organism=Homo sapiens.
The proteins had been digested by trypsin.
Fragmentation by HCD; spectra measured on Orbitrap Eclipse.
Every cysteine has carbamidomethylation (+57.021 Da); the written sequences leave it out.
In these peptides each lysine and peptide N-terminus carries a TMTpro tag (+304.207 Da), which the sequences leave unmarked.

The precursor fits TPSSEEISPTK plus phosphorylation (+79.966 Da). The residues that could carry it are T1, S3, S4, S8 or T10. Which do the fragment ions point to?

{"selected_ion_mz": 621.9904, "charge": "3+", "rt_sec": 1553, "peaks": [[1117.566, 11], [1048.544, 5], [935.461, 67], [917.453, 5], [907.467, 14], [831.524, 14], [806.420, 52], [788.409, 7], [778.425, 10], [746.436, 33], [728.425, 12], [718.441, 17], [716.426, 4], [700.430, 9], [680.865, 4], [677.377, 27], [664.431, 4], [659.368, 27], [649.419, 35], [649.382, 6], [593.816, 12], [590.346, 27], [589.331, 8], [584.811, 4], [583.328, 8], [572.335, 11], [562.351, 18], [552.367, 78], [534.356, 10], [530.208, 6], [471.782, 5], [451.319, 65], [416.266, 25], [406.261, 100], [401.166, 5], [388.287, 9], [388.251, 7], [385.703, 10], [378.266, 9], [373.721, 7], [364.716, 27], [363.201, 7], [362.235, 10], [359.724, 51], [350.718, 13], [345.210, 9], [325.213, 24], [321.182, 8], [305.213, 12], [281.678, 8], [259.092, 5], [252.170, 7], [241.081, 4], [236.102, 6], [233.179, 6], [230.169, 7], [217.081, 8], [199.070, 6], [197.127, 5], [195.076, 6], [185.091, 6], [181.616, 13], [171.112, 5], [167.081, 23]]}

Assigned site S8: TPSSEEIS[+79.9663]PTK. S8 accounts for y(3)++ at 325.213, y(2)+ at 552.367 and y(3)+ at 649.419, which T10 cannot do. Putting the modification on S8 matches b(4)+ at 677.377, b(5)+ at 806.420 and b(6)+ at 935.461; putting it on S4 does not. With the modification on S8 there is a fit to b(4)+ at 677.377, b(5)+ at 806.420 and b(6)+ at 935.461; with it on S3 there is not.

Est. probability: 0.99
Fragment assignments: 406.261: b(1)+; 552.367: y(2)+; 935.461: b(6)+; 451.319: y(1)+; 806.420: b(5)+; 359.724: y(4)-H3PO4++; 649.419: y(3)+; 677.377: b(4)+; 590.346: b(3)+; 659.368: b(4)-H2O+; 416.266: y(5)-H3PO4++; 325.213: y(3)++; 167.081: internal PS-H2O; 562.351: a(3)+; 718.441: y(4)-H3PO4+; 831.524: y(5)-H3PO4+; 907.467: a(6)+; 305.213: tag ion; 572.335: b(3)-H2O+; 1117.566: b(8)-H3PO4+; 534.356: y(2)-H2O+; 778.425: a(5)+; 378.266: a(1)+; 217.081: internal SE; 589.331: precursor-H3PO4+++; 788.409: b(5)-H2O+; 199.070: internal SE-H2O; 185.091: internal PS; 649.382: a(4)+; 530.208: internal PSSEE; 1048.544: b(7)+; 917.453: b(6)-H2O+; 401.166: internal PSSE; 259.092: internal EE; 241.081: internal EE-H2O; 680.865: y(10)-H3PO4++